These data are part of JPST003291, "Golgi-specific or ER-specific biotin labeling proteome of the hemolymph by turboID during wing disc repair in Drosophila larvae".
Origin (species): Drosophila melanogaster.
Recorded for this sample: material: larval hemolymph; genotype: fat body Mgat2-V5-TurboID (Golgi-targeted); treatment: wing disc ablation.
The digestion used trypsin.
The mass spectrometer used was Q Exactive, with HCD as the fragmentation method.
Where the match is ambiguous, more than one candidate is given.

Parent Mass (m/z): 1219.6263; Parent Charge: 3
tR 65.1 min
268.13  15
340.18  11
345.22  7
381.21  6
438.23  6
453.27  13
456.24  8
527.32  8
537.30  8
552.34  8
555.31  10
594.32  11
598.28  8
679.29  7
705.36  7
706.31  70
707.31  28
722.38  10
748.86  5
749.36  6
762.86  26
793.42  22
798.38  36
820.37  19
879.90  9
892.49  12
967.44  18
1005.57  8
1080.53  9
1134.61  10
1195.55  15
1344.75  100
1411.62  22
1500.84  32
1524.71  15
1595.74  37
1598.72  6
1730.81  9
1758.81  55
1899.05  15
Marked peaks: {"537.30": "y5", "594.32": "y6 +G", "722.38": "y7 +Q", "793.42": "y8 +A", "892.49": "y9 +V", "1005.57": "y10 +L", "1134.61": "y11 +E", "1344.75": "y13 +PL", "1500.84": "y15 +GV", "1899.05": "y19", "820.37": "b7", "967.44": "b8 +F", "1080.53": "b9 +L", "1195.55": "b10 +D", "598.28": "b10^2", "1411.62": "b12 +TD", "706.31": "b12^2", "1524.71": "b13 +L", "762.86": "b13^2", "1595.74": "b14 +A", "798.38": "b14^2", "1758.81": "b15 +Y", "879.90": "b15^2", "705.36": "y7-NH3", "438.23": "y9-NH3^2", "1730.81": "a15", "340.18": "internal PLE", "453.27": "internal PLEL", "456.24": "internal PTSIG", "552.34": "internal PLELV", "555.31": "internal PTSIGV"}
Peptide: (pyro)-QFSSHHLFLDTDLAYPTSIGVPLELVAQGFAATK
Conf.: high, 99%
Not ruled out: none
Modifications: cyclisation to pyroglutamate on the N-terminus; Mass error: +0.2 ppm; Cleavages seen: 17 of 33; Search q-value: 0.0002; Measured neutral mass: 3655.857 Da